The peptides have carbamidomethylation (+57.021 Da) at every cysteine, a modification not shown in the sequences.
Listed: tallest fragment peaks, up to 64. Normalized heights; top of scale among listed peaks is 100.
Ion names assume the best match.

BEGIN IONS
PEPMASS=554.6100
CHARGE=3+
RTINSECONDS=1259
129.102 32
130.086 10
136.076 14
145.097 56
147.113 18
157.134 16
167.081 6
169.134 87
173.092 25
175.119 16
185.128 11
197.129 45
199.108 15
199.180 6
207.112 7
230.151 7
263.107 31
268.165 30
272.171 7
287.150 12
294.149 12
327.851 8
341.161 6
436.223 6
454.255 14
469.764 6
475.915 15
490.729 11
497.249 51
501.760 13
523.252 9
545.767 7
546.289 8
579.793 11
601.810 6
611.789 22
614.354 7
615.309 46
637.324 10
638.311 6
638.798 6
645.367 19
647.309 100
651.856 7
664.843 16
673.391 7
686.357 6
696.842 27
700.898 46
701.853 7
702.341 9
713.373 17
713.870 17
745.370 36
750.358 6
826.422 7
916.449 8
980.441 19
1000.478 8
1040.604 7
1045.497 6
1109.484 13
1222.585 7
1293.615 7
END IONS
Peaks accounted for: {"147.113": "y(1)", "294.149": "y(2)", "750.358": "y(6)", "980.441": "y(8)", "490.729": "y(8)^2", "1109.484": "y(9)", "1222.585": "y(10)", "611.789": "y(10)^2", "1293.615": "y(11)", "647.309": "y(11)^2", "696.842": "y(12)^2", "745.370": "y(13)^2", "497.249": "y(13)^3", "173.092": "b(2)", "129.102": "y(1)-H2O", "130.086": "y(1)-NH3", "230.151": "y(2)-CH4SO", "686.357": "y(6)-CH4SO", "916.449": "y(8)-CH4SO", "1045.497": "y(9)-CH4SO", "579.793": "y(10)-CH4SO^2", "615.309": "y(11)-CH4SO^2", "638.311": "y(11)-H2O^2", "638.798": "y(11)-NH3^2", "664.843": "y(12)-CH4SO^2", "713.373": "y(13)-CH4SO^2", "145.097": "a(2)", "268.165": "internal-APV", "713.870": "y(13)-CH4SO^2+i"}
Top hit: TAPVALETENRGEM(ox)K, 99%
Chemical formula: C68H116N20O26S; Theoretical neutral mass: 1660.8090 Da; Error: -0.5 ppm; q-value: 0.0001; Protein: Synaptotagmin-like protein 2 (Sytl2, Q99N50); Location: 775-789; Taxon: Mus musculus

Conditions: The specimen is from Mus musculus. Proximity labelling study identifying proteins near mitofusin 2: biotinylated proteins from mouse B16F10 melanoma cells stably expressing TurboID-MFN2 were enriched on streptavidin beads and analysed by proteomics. Recorded for this sample: strain: B16F10; material: cells; genotype: stable expression of TurboID-MFN2; extract: streptavidin pull-down of biotinylated proteins. Peptides were generated by digestion with trypsin. The spectra come from Q Exactive, and fragmentation was by HCD.